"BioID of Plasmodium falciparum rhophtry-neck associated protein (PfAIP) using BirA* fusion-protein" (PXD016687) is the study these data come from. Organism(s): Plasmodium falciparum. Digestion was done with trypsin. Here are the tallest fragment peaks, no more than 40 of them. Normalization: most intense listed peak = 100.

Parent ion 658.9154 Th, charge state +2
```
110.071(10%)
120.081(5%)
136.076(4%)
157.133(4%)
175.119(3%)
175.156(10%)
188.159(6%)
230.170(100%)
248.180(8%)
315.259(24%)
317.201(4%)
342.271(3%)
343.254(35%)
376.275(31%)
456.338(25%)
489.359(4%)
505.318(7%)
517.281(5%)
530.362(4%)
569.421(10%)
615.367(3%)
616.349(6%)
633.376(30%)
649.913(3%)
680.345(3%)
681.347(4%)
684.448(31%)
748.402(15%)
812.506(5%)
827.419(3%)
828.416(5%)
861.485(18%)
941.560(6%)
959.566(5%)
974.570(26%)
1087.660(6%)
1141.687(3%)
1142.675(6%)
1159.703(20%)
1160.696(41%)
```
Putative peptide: [TMT6plex]-ILLDQEK[TMT6plex] (very strong, 99%)
Modified residues: a TMT 6/10/11-plex tag on the N-terminus and a TMT 6/10/11-plex tag on K7
Theoretical neutral mass: 1315.8117 Da
Backbone bonds with an ion: 6 of 6
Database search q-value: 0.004
Protein: Uncharacterized protein (PF3D7_0710200, Q8IBY8)
Location: 1500-1506
Taxon: Plasmodium falciparum
Residues the ladder does not order: none
Peaks accounted for:
* 230.17 = whole tag
* 343.25 = b1
* 684.45 = b4
* 376.28 = y1
* 633.38 = y3
* 974.57 = y6
* 456.34 = b2
* 315.26 = a1
* 861.49 = y5
* 748.40 = y4
* 569.42 = b3
* 505.32 = y2
* 616.35 = y3-17
* 812.51 = b5
* 615.37 = y3-18
* 649.91 = p-18^2